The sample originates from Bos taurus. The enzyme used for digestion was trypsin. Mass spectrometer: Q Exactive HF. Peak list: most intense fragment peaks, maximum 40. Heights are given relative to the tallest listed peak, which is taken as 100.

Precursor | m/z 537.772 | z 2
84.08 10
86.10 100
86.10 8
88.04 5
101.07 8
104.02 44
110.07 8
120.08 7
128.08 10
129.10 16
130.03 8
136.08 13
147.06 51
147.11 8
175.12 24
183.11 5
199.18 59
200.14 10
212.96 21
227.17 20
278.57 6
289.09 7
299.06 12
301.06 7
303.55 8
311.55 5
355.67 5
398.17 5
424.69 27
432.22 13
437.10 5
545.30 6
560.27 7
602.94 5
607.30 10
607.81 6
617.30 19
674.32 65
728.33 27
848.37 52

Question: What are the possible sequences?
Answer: LLC(pam)GGGAAADR [99%]

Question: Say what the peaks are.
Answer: 175.12 y(1); 432.22 y(4); 560.27 y(6); 617.30 y(7); 674.32 y(8); 848.37 y(9); 424.69 y(9)(2+); 227.17 b(2); 199.18 a(2); 289.09 C(pam)GG internal; 86.10 Imm-L/I; 88.04 Imm-D